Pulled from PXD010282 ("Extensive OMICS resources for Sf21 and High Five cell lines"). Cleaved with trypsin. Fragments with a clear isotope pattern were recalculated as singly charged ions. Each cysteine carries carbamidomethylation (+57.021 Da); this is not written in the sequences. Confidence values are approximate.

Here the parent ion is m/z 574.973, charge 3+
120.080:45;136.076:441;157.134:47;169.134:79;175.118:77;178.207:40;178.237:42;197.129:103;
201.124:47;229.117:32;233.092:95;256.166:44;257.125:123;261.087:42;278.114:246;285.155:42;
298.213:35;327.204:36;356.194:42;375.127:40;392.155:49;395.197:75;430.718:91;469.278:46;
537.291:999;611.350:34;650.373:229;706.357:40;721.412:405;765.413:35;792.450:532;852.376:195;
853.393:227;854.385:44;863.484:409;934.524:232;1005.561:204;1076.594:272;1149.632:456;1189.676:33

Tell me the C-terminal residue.
Arginine (R).

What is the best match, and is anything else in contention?
YNNAAIAAAAAALPQHR
Reliability: 99%

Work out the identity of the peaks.
imm Y = 136.076 | y1 = 175.118 | int AAI = 256.166 | int NAA = 257.125 | b2-NH3 = 261.087 | b2 = 278.114 | int AAAA = 285.155 | int AAIA = 327.204 | b3-NH3 = 375.127 | b3 = 392.155 | y4 = 537.291 | y5 = 650.373 | y6 = 721.412 | y7 = 792.450 | y8 = 863.484 | y9 = 934.524 | y10 = 1005.561 | y11 = 1076.594 | y12 = 1189.676